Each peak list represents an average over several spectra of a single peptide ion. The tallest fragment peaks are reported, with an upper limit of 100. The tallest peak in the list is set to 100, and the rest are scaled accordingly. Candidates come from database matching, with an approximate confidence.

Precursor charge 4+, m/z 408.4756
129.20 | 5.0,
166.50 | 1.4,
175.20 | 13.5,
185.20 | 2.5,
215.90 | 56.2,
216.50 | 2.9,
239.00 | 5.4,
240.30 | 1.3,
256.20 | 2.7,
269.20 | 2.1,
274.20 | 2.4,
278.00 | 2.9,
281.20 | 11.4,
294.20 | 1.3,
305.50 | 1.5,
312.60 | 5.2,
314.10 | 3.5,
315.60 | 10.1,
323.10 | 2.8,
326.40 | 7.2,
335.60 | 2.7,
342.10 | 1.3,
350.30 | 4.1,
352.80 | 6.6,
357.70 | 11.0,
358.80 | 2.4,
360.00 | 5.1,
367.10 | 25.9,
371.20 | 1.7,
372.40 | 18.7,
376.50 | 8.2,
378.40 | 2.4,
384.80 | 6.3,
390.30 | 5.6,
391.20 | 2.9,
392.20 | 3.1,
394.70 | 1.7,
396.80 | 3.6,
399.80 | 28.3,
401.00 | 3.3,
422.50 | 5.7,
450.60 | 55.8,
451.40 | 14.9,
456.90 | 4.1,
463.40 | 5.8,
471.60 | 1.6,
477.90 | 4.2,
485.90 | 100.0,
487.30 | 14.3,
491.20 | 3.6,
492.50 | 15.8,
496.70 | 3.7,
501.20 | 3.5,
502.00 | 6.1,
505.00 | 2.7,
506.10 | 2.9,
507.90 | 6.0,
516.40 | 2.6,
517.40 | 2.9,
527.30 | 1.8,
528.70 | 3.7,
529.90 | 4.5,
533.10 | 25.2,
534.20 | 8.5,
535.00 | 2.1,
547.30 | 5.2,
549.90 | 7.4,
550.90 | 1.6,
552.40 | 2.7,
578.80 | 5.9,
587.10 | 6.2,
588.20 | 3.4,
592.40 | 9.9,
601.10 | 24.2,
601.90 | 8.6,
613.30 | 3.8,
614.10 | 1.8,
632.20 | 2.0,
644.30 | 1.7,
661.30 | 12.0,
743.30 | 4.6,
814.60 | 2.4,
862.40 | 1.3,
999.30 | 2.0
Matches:
1) RSC(+57.02)EKAGVLAEVRR: 99%
Modified residues: carbamidomethylation on C3
Elemental formula: C66H119N25O21S
Calculated monoisotopic mass: 1629.8733 Da
Bonds covered: 7 of 13
Protein: Small ribosomal subunit protein bS21 (rpsU, P68679)
Taxon: Escherichia coli
Stretches of unproven order: R1-E4, G7-V8, A10-E11, V12-R13
Fragment matches: 485.90: y9++ | 215.90: y3++ or a2 | 450.60: y8++ | 367.10: y10+++ or b6++ | 533.10: b4 | 601.10: b11++ | 372.40: y6++ | 492.50: b9-H2O++ or y13+++ | 175.20: y1 | 661.30: b5 | 315.60: y5++ | 592.40: b11-H2O++ | 534.20: b4 iso1 | 549.90: y10++ | 129.20: a1 | 743.30: y6

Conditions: Source organism: Escherichia coli. The data were collected using CID fragmentation. Fragment m/z values are accurate only to about 0.5.